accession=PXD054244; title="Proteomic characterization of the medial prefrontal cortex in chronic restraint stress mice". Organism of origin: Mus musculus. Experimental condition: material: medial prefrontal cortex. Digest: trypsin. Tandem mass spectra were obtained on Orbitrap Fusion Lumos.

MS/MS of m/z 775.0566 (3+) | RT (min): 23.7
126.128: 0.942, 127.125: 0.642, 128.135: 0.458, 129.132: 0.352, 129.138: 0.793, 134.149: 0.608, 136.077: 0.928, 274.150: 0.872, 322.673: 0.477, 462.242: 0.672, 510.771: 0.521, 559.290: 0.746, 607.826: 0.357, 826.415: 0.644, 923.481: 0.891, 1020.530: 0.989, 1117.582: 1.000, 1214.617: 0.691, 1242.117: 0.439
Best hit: SSYGAPPSAPPPPPPPPPQGGSQR
Estimated confidence: 0.60
Other candidates: -
Measured neutral mass: 2322.148 Da
Peak labels: 826.415 y8, 923.481 y9, 462.242 y9^2, 1020.530 y10, 510.771 y10^2, 1117.582 y11, 559.290 y11^2, 1214.617 y12, 607.826 y12^2, 136.077 Imm-Y